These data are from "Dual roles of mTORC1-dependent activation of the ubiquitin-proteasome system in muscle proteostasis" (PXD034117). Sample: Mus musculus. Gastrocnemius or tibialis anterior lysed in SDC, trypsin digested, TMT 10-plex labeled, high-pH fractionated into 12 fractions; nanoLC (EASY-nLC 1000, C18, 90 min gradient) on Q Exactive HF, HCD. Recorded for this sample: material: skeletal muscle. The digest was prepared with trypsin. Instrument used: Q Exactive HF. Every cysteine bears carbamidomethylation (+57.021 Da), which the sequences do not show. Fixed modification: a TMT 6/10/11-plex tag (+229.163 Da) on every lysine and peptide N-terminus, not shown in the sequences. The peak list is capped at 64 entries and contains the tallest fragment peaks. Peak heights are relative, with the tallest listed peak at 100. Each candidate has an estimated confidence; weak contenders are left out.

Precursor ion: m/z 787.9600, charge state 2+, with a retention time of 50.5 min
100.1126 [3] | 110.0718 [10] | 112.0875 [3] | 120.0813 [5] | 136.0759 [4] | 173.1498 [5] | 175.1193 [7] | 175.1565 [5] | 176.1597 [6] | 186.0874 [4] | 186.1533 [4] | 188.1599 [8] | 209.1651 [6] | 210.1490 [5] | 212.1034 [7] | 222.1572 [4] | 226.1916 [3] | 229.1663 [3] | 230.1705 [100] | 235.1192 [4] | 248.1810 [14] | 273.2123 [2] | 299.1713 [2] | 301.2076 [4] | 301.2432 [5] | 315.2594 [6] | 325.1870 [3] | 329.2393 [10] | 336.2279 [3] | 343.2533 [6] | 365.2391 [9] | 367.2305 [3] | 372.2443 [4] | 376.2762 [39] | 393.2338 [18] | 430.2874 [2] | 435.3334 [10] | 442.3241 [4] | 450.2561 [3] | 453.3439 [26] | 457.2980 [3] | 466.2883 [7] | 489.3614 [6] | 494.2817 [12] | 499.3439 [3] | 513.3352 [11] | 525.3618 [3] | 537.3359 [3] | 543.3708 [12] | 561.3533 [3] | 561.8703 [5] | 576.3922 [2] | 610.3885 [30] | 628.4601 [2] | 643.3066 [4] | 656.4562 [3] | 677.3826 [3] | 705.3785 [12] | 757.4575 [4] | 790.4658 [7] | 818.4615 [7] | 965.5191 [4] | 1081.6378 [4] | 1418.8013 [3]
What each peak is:
tag ion 230.1705
y1 376.2762
y3 610.3885
b1 393.2338
b4 705.3785
b2 494.2817
y2 513.3352
imm H 110.0718
a1 365.2391
a5 790.4658
b5 818.4615
a2 466.2883
imm F 120.0813
y4 757.4575
imm Y 136.0759
y7 1081.6378
int. PNI 325.1870
a4 677.3826
Candidates: {"YTPNIFPHK": "confident"}
Molecular formula: C70[13C]8H117N15[15N]2O17; Theoretical neutral mass: 1573.9022 Da; Precursor error: +2.0 ppm; Explained intensity: 55%; Protein match: Inorganic pyrophosphatase 2, mitochondrial (Ppa2, Q91VM9); Location: 123-131; Species: Mus musculus; Neutral mass: 1573.905 Da